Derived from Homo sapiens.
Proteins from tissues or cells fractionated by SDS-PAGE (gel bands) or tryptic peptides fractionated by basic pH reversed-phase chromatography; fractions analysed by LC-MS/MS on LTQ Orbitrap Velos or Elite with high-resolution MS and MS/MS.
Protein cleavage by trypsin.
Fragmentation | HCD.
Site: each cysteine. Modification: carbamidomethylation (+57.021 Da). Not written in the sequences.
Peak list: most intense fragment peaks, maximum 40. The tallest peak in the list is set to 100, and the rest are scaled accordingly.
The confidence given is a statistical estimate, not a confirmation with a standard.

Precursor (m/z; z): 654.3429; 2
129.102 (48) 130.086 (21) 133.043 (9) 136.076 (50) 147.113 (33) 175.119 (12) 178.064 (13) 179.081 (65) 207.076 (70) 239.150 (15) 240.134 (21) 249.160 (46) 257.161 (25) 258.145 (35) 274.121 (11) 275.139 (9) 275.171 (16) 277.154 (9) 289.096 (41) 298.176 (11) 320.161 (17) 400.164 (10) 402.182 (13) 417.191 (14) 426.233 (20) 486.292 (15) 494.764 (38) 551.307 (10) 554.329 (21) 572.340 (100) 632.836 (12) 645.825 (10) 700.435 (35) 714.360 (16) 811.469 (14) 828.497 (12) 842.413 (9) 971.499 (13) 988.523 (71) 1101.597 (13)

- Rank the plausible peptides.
  1. (+43.01)-YICQKPSIQK, probability 99%

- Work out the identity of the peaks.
  147.113 [y1], 275.171 [y2], 572.340 [y5], 700.435 [y6], 828.497 [y7], 988.523 [y8], 494.764 [y8^2], 1101.597 [y9], 551.307 [y9^2], 207.076 [b1], 320.161 [b2], 129.102 [y1-18], 130.086 [y1-17], 257.161 [y2-18], 258.145 [y2-17], 554.329 [y5-18], 811.469 [y7-17], 971.499 [y8-17], 179.081 [a1], 645.825 [precursor-17^2], 274.121 [int. IC], 289.096 [int. CQ], 298.176 [int. PSI], 402.182 [int. ICQ], 417.191 [int. CQK], 426.233 [int. PSIQ], 133.043 [Imm-C(cam)], 136.076 [Imm-Y]

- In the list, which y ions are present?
  y1, y2, y5, y6, y7, y8 and y9.

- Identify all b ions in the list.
  b1 and b2.